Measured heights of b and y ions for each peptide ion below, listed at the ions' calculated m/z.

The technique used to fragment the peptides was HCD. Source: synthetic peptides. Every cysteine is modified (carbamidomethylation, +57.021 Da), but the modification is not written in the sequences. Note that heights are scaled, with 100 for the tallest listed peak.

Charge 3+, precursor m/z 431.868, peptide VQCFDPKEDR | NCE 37
[175.119,52] [y1]
[228.134,15] [b2]
[274.145,5] [y4²⁺]
[290.146,33] [y2]
[322.672,73] [y5²⁺]
[380.185,1] [y6²⁺]
[388.165,5] [b3]
[419.188,54] [y3]
[453.719,1] [y7²⁺]
[533.735,3] [y8²⁺]
[547.283,75] [y4]
[644.336,100] [y5]
[759.363,8] [y6]
[906.432,5] [y7]
[1066.462,1] [y8]

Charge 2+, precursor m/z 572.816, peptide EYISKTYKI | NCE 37
[132.102,25] [y1]
[260.197,75] [y2]
[293.113,84] [b2]
[326.705,2] [y5²⁺]
[370.221,11] [y6²⁺]
[406.197,4] [b3]
[423.260,29] [y3]
[426.763,7] [y7²⁺]
[493.229,3] [b4]
[507.269,14] [b8²⁺]
[508.295,2] [y8²⁺]
[524.308,32] [y4]
[621.324,2] [b5]
[652.403,23] [y5]
[739.435,100] [y6]
[852.519,43] [y7]
[885.435,2] [b7]
[1013.530,6] [b8]
[1015.582,4] [y8]

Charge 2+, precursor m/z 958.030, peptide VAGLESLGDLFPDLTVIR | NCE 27
[171.113,14] [b2]
[228.134,17] [b3]
[288.203,14] [y2]
[488.319,14] [y4]
[601.403,15] [y5]
[813.483,51] [y7]
[960.551,40] [y8]
[1073.635,19] [y9]
[1188.662,15] [y10]
[1245.684,100] [y11]
[1358.768,17] [y12]
[1445.800,51] [y13]
[1574.842,28] [y14]

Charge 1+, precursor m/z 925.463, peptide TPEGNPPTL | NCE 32
[199.108,4] [b2]
[233.150,2] [y2]
[328.150,1] [b3]
[330.202,13] [y3]
[385.172,2] [b4]
[427.255,100] [y4]
[499.215,10] [b5]
[541.298,1] [y5]
[596.267,3] [b6]
[693.320,1] [b7]
[794.368,1] [b8]
[824.415,1] [y8]

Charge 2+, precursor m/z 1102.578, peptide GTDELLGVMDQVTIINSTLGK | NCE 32
[147.113,17] [y1]
[159.076,9] [b2]
[204.134,29] [y2]
[274.103,18] [b3]
[317.218,23] [y3]
[403.146,43] [b4]
[418.266,20] [y4]
[505.298,34] [y5]
[516.230,71] [b5]
[619.341,90] [y6]
[629.314,22] [b6]
[686.336,29] [b7]
[732.425,86] [y7]
[785.404,31] [b8]
[845.509,31] [y8]
[916.444,9] [b9]
[946.557,100] [y9]
[1045.625,26] [y10]
[1288.711,71] [y12]
[1419.751,87] [y13]
[1518.820,18] [y14]
[1575.841,76] [y15]
[1688.925,22] [y16]